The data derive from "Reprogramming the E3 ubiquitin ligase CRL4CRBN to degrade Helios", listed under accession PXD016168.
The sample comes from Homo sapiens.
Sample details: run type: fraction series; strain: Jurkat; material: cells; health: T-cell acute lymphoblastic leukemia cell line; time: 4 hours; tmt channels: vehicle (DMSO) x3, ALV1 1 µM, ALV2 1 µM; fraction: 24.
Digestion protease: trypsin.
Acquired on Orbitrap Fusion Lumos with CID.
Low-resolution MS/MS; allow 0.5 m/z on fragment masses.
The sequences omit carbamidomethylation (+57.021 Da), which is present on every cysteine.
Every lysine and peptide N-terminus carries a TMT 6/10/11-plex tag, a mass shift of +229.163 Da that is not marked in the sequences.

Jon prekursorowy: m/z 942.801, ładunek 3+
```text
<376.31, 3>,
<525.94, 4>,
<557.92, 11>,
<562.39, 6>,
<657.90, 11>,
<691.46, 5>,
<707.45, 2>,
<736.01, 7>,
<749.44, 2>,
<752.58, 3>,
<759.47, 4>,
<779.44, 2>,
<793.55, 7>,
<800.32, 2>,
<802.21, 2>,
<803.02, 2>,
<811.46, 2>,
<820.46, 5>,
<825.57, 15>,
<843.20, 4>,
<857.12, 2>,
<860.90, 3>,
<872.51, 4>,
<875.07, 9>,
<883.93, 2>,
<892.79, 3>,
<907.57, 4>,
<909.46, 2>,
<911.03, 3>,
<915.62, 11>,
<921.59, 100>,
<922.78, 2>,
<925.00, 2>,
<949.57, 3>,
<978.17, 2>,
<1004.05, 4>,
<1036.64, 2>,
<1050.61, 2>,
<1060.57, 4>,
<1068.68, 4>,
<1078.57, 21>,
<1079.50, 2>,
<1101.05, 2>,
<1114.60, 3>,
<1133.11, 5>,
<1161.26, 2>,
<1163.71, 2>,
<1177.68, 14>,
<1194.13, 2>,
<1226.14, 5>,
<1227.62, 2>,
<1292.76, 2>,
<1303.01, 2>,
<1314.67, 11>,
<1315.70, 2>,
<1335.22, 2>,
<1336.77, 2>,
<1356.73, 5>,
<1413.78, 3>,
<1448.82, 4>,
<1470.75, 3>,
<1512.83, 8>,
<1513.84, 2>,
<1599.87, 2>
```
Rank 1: M(ox)EN(-nh3)GVLGNALEGVHVEEEEGEK (prob. 0.70)
Matched peaks:
```text
<376.31, 3> y1,
<525.94, 4> ?,
<557.92, 11> b9^2+,
<562.39, 6> y3,
<657.90, 11> y9^2+,
<691.46, 5> y4,
<707.45, 2> ?,
<736.01, 7> y11^2+,
<749.44, 2> ?,
<752.58, 3> ?,
<759.47, 4> b5,
<779.44, 2> ?,
<793.55, 7> ?,
<800.32, 2> ?,
<802.21, 2> ?,
<803.02, 2> ?,
<811.46, 2> ?,
<820.46, 5> y5,
<825.57, 15> b14^2+,
<843.20, 4> ?,
<857.12, 2> y13^2+,
<860.90, 3> ?,
<872.51, 4> b6,
<875.07, 9> b15^2+,
<883.93, 2> ?,
<892.79, 3> ?,
<907.57, 4> ?,
<909.46, 2> ?,
<911.03, 3> ?,
<915.62, 11> ?,
<921.59, 100> ?,
<922.78, 2> ?,
<925.00, 2> ?,
<949.57, 3> ?,
<978.17, 2> ?,
<1004.05, 4> b17^2+,
<1036.64, 2> ?,
<1050.61, 2> ?,
<1060.57, 4> y7-H2O,
<1068.68, 4> b18^2+,
<1078.57, 21> y7,
<1079.50, 2> y7 M+1,
<1101.05, 2> ?,
<1114.60, 3> b9,
<1133.11, 5> b19^2+,
<1161.26, 2> y20^2+,
<1163.71, 2> ?,
<1177.68, 14> y8,
<1194.13, 2> ?,
<1226.14, 5> ?,
<1227.62, 2> b10,
<1292.76, 2> ?,
<1303.01, 2> ?,
<1314.67, 11> y9,
<1315.70, 2> y9 M+1,
<1335.22, 2> ?,
<1336.77, 2> ?,
<1356.73, 5> b11,
<1413.78, 3> ?,
<1448.82, 4> ?,
<1470.75, 3> y11,
<1512.83, 8> b13,
<1513.84, 2> b13 M+1,
<1599.87, 2> y12
```